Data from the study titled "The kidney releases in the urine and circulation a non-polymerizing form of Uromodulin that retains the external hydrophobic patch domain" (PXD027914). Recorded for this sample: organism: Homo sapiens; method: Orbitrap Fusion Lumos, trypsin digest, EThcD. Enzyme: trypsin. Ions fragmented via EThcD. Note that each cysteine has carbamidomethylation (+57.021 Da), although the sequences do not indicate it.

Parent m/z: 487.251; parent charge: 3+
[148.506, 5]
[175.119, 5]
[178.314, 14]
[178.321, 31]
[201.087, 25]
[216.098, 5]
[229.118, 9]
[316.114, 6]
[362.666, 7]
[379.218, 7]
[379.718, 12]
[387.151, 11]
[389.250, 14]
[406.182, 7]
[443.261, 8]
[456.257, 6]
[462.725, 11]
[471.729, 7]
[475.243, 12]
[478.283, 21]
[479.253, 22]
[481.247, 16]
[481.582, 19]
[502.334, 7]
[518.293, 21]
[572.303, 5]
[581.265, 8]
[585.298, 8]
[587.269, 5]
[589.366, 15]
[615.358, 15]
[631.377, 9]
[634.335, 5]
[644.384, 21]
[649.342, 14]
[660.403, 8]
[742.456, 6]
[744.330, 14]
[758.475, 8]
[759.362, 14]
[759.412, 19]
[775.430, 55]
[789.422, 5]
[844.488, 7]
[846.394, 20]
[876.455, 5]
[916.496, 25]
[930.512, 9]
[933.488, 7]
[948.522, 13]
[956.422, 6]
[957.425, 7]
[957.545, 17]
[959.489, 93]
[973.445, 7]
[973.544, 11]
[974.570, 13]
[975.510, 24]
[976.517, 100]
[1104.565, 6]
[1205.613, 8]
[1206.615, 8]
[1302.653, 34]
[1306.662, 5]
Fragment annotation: {"y1": 175.119, "b7-H2O²⁺": 362.666, "y3": 389.250, "b8-H2O²⁺": 406.182, "c4": 456.257, "b9-H2O²⁺": 462.725, "b9²⁺": 471.729, "precursor-H2O³⁺": 481.247, "precursor-H2O³⁺+i": 481.582, "y4": 518.293, "c5": 585.298, "z5": 615.358, "y5": 631.377, "c7": 759.362, "z7": 789.422, "c8": 846.394, "z8": 876.455, "z10": 1104.565, "z11": 1205.613, "z11+H": 1206.615, "c12": 1302.653, "z12": 1306.662}
Candidates, best first:
1. HTTVESSSLETIR (99%)
Elemental formula: C60H102N18O24 | Calculated monoisotopic mass: 1458.7314 Da | Matched intensity: 26% | Backbone bonds with an ion: 11 of 12 | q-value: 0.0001 | Measured neutral mass: 1458.731 Da